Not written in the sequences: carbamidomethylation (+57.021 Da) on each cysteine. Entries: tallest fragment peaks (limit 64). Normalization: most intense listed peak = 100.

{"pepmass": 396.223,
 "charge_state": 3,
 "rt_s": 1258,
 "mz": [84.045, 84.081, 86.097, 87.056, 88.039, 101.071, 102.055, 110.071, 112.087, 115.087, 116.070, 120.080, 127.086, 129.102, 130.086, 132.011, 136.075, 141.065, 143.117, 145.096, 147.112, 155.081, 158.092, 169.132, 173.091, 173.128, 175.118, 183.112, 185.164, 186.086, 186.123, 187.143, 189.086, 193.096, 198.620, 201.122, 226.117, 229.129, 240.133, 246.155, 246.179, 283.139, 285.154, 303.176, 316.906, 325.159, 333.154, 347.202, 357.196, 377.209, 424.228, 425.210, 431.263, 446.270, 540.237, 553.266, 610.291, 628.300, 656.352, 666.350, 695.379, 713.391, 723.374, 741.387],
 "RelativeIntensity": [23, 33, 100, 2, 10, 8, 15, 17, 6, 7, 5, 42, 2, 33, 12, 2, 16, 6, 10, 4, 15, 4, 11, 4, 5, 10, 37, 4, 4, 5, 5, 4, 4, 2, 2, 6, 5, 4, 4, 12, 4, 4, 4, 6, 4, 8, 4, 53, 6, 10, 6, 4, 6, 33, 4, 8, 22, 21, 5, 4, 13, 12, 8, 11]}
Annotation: 175.118: y1 +R | 246.155: y2 +A | 347.202: y3 +T | 446.270: y4 +V | 628.300: b6 | 741.387: b7 +L | 158.092: y1-NH3 | 229.129: y2-NH3 | 325.159: b3-H2O | 424.228: b4-H2O | 425.210: b4-NH3 | 553.266: b5-H2O | 610.291: b6-H2O | 723.374: b7-H2O | 102.055: a1 | 713.391: a7 | 145.096: int. TA-CO | 155.081: int. TA-H2O | 173.091: int. TA | 173.128: int. VT-CO | 183.112: int. VT-H2O | 201.122: int. VT | 84.045: immonium E-H2O | 86.097: immonium L/I | 112.087: immonium R-NH3
Suggested sequence: EGRVEGLVTAR
Conf.: almost certain
Other candidates: -
Intensity explained: 56% | Bond coverage: 5 of 10 | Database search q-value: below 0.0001 | Taxon: Phaeodactylum tricornutum | Order not shown by the fragments: E1-G6

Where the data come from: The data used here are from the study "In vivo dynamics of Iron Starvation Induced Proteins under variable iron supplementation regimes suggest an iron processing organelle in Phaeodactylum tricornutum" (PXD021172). The sample originates from Phaeodactylum tricornutum. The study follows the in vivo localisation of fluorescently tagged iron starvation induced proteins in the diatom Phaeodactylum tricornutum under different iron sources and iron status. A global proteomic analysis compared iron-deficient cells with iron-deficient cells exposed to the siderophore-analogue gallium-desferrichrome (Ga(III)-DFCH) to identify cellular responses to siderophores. The enzyme used for digestion was trypsin. Run on Q Exactive Plus.